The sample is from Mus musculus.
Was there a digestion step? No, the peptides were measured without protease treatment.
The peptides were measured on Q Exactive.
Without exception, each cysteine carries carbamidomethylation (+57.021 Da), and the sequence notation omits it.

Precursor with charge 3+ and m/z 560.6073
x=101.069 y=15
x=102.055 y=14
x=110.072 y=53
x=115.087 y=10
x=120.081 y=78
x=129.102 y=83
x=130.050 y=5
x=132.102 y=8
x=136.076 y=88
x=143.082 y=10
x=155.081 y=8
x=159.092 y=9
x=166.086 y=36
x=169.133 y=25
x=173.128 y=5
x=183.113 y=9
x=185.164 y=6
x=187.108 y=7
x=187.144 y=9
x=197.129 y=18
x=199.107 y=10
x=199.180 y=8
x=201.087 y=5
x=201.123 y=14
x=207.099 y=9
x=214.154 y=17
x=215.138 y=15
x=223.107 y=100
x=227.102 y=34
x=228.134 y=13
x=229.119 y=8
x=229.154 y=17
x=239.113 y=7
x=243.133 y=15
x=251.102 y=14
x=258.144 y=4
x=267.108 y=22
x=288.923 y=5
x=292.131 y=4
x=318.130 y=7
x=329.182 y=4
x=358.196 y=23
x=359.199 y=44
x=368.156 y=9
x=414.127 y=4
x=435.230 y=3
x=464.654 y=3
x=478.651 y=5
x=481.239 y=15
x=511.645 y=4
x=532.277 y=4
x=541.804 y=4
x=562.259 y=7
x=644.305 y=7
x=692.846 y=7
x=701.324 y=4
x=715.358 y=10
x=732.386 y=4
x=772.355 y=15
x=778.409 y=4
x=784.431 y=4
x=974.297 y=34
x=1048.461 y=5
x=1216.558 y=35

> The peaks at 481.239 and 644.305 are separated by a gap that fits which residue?
Observed difference: 163.066. Matching residue: tyrosine (Y). Residue mass: 163.063.

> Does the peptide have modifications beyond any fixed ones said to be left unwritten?
No modifications to list.

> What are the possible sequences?
HETLYQKDSQGNLF
Estimated probability: 0.99
Runners-up: none

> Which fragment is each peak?
136.076,imm Y
120.081,imm F
110.072,imm H
166.086,y1
267.108,b2
481.239,b4
101.069,imm Q
772.355,b6
102.055,imm E
368.156,b3
239.113,a2
644.305,b5
701.324,b12^2+

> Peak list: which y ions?
y1.

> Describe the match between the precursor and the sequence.
The mass error is +3.0 ppm, as the calculated m/z is 560.6056.